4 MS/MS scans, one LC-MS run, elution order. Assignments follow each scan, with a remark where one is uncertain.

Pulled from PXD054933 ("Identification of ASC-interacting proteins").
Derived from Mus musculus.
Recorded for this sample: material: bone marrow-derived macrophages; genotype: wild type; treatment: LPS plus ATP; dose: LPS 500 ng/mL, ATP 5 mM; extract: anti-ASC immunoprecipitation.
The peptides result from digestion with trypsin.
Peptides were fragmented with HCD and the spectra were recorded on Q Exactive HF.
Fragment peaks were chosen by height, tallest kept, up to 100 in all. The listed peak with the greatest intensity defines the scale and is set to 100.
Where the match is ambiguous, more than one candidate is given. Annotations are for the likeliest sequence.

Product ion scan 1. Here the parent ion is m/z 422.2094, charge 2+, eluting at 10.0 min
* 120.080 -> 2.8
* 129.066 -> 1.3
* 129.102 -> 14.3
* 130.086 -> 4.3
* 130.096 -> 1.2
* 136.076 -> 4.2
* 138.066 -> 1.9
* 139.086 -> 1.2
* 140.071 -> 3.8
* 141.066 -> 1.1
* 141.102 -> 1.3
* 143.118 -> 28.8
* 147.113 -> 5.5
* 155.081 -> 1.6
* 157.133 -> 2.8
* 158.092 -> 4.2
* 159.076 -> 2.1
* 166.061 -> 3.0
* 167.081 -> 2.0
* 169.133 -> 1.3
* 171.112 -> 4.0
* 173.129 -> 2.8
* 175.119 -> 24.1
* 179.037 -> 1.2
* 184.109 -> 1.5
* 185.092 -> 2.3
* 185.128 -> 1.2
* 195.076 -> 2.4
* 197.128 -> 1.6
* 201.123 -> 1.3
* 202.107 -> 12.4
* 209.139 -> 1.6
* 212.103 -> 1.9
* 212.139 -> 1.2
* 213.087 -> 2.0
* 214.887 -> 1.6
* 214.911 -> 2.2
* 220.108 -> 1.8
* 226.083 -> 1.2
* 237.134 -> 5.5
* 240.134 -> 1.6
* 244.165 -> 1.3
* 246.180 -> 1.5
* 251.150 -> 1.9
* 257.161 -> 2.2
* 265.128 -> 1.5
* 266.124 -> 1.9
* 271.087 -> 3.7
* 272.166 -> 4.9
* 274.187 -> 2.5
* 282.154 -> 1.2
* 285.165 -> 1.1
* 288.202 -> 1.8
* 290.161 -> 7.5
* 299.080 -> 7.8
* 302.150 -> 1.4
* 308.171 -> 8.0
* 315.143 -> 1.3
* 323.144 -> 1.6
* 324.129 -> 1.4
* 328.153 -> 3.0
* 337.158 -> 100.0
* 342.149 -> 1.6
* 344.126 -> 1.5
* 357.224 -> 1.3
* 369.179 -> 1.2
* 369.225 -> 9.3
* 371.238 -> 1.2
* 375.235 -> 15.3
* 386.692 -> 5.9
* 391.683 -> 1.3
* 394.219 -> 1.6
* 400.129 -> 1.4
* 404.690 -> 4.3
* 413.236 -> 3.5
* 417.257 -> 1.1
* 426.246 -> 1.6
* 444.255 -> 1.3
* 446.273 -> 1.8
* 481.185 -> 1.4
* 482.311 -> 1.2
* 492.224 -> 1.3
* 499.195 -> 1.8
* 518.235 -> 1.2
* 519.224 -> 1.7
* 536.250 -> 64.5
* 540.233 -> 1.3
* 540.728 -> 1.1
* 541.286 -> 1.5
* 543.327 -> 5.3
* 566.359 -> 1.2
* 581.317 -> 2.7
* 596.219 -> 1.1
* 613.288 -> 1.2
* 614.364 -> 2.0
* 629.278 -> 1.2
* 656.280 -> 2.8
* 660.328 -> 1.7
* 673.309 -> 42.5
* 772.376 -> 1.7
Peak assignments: 143.118 [a2] | 158.092 [y1-NH3] | 171.112 [b2] | 173.129 [int(TV-CO)] | 175.119 [y1] | 201.123 [int(TV)] | 209.139 [int(VH-CO)] | 237.134 [int(VH)] | 257.161 [y2-NH3] | 271.087 [int(HC[+58.0055]-CO)] | 274.187 [y2] | 290.161 [b3-H2O] | 299.080 [int(HC[+58.0055])] | 308.171 [b3] | 328.153 [y5-H2O^2+] | 337.158 [y5^2+] | 357.224 [y3-H2O] | 375.235 [y3] | 386.692 [y6^2+] | 400.129 [int(HC[+58.0055]T)] | 499.195 [int(VHC[+58.0055]T)] | 518.235 [y4-H2O] | 519.224 [y4-NH3] | 536.250 [y4] | 656.280 [y5-NH3] | 673.309 [y5] | 772.376 [y6]
Candidate sequences:
* AVHC[+58.0055]TVR	0.90

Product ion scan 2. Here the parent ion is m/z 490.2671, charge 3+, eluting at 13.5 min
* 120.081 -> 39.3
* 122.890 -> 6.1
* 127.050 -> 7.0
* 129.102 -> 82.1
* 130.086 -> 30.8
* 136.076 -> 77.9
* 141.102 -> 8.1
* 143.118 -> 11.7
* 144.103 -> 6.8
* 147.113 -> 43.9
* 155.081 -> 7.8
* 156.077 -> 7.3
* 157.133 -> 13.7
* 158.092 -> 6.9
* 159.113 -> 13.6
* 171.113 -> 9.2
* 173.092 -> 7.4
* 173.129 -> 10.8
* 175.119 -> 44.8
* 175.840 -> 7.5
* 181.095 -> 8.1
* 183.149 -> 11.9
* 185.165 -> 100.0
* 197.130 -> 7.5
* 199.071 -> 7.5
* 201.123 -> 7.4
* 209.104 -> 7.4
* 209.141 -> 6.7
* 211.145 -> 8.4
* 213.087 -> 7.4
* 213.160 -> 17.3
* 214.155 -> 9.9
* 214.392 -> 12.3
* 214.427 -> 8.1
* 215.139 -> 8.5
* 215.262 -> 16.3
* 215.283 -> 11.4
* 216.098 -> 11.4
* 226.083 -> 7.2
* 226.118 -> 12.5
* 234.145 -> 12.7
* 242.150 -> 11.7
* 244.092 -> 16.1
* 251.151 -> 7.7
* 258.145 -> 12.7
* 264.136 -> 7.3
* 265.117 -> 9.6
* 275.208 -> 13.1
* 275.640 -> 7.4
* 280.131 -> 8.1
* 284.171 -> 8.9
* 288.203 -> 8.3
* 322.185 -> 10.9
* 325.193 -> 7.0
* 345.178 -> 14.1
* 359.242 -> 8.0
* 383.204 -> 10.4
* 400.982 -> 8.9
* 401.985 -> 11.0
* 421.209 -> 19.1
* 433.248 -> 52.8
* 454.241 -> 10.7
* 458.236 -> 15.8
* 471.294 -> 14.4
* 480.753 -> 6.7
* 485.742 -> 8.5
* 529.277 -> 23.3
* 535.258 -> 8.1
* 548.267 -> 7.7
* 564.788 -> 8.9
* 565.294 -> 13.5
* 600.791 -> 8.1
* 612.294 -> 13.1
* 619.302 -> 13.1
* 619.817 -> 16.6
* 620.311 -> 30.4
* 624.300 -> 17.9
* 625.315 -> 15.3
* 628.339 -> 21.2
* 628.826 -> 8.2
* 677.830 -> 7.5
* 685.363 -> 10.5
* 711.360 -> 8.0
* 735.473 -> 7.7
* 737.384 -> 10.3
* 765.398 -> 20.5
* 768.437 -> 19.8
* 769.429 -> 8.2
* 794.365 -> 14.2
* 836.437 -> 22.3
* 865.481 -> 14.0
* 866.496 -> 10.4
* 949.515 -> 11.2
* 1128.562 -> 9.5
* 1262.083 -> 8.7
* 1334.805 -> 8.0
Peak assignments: none made
Candidate sequences: unassigned

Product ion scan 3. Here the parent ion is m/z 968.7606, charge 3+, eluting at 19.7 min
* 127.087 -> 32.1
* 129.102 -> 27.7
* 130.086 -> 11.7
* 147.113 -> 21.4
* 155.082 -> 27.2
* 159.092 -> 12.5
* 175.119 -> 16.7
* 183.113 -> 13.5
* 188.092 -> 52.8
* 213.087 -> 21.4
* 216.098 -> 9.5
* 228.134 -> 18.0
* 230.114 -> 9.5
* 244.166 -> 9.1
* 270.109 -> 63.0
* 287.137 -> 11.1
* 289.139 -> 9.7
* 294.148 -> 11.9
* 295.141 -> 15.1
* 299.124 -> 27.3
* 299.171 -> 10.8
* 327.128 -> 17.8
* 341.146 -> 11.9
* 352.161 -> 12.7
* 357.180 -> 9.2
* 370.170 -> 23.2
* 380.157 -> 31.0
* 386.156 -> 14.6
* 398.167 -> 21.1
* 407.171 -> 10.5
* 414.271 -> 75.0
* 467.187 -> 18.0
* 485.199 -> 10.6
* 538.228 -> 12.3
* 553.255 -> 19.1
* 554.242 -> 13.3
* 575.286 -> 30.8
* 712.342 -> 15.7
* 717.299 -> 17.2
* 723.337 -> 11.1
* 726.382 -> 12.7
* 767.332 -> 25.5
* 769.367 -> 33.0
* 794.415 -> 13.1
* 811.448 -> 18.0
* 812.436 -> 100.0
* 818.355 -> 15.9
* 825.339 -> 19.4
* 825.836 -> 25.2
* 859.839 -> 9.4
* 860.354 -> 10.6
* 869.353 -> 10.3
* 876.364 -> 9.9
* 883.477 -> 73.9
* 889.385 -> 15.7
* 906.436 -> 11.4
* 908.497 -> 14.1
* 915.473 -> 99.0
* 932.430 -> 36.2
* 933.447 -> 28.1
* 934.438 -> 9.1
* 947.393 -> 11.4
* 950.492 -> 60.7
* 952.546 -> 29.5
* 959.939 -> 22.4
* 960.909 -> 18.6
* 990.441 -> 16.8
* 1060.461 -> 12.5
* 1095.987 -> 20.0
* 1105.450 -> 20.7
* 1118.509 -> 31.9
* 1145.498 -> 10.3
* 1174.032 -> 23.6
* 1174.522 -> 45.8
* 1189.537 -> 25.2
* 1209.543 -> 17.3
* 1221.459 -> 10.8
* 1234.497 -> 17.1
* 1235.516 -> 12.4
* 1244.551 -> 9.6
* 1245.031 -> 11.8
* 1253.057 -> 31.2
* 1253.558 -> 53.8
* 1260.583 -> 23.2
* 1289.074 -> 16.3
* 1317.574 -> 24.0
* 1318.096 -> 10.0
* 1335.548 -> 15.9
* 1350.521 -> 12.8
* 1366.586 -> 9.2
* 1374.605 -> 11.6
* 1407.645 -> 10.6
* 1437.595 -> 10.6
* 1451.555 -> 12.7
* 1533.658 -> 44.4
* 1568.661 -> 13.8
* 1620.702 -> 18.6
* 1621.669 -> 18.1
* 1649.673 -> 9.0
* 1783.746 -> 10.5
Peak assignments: 127.087 [a2] | 129.102 [y1-H2O] | 130.086 [y1-NH3] | 147.113 [y1] | 155.082 [b2] | 159.092 [Imm-W] | 216.098 [int(GAS)] | 228.134 [int(AGV)] | 230.114 [int(ASA)] | 270.109 [b3] | 287.137 [int(GASA)] | 299.171 [int(AGVA)] | 327.128 [b4] | 341.146 [int(PN[+0.9840]GA)] | 370.170 [a5] | 380.157 [b5-H2O] | 398.167 [b5] | 407.171 [int(WYG)] | 414.271 [y4] | 467.187 [b6-H2O] | 485.199 [b6] | 538.228 [b7-H2O] | 575.286 [y5] | 712.342 [y6] | 769.367 [y7] | 932.430 [y8] | 960.909 [y16^2+] | 1060.461 [y18^2+] | 1118.509 [y9] | 1174.032 [y21^2+] | 1189.537 [y10] | 1209.543 [y22^2+] | 1244.551 [y23-NH3^2+] | 1253.057 [y23^2+] | 1253.558 [y23^2+ isotope] | 1260.583 [y11] | 1317.574 [b15-NH3] | 1374.605 [y26^2+] | 1407.645 [y12] | 1568.661 [y13] | 1783.746 [y15]
Candidate sequences:
* GPN[+0.9840]GASAGVAAQHSQC[+58.0055]FAAWYGHC[+58.0055]PGLK with an M+2 precursor	0.90

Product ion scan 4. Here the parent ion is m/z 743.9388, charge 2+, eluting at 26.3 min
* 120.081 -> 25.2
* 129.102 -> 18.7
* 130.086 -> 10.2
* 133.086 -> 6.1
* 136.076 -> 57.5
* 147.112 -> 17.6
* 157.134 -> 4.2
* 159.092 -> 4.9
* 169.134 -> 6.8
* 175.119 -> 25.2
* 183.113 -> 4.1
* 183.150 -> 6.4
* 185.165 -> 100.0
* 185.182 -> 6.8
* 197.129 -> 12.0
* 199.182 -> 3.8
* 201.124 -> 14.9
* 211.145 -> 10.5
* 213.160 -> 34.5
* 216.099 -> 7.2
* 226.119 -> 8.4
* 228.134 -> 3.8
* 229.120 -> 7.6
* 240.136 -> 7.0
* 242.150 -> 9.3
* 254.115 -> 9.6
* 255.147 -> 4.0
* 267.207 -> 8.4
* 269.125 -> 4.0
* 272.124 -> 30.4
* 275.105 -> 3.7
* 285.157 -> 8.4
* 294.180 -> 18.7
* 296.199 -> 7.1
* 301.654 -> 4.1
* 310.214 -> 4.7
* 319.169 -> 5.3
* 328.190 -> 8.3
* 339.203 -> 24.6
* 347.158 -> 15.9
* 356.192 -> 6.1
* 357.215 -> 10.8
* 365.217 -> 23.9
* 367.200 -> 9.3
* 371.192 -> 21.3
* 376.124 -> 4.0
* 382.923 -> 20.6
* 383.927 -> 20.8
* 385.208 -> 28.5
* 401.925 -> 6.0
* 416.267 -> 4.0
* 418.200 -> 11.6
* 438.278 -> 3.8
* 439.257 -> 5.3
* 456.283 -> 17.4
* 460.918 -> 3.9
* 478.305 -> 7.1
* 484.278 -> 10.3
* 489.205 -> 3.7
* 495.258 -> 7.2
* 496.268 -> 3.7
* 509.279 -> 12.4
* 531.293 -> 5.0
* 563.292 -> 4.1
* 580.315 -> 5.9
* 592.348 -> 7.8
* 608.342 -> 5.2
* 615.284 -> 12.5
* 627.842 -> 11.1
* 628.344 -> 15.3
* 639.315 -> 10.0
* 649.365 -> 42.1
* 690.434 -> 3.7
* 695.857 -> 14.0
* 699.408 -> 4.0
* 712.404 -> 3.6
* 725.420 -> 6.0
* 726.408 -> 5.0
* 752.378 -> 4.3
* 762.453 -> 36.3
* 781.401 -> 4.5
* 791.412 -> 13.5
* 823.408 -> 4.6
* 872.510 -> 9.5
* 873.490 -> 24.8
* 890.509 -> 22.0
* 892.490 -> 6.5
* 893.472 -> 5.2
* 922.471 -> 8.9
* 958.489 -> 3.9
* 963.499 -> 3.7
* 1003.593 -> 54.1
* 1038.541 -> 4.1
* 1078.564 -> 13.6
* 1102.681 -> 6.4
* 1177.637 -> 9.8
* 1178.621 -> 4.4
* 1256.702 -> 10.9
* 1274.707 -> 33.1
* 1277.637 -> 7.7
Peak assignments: 120.081 [Imm-F] | 129.102 [y1-H2O] | 130.086 [y1-NH3] | 147.112 [y1] | 185.165 [a2] | 201.124 [int(IS(fo)-CO)] | 213.160 [b2] | 228.134 [int(NI)] | 229.120 [int(IS(fo))] | 242.150 [int(LQ)] | 254.115 [int(S(fo)GV-H2O)] | 272.124 [int(S(fo)GV)] | 285.157 [int(LGN)] | 294.180 [y2] | 328.190 [b3] | 356.192 [int(GNIA)] | 357.215 [a4] | 365.217 [y3] | 367.200 [b4-H2O] | 385.208 [b4] | 456.283 [a5] | 478.305 [y4] | 484.278 [b5] | 592.348 [y5] | 649.365 [y6] | 725.420 [b7] | 762.453 [y7] | 873.490 [y8-NH3] | 890.509 [y8] | 1003.593 [y9] | 1256.702 [y12-H2O] | 1274.707 [y12]
Candidate sequences:
* VIS(fo)GVLQLGNIAFK	0.90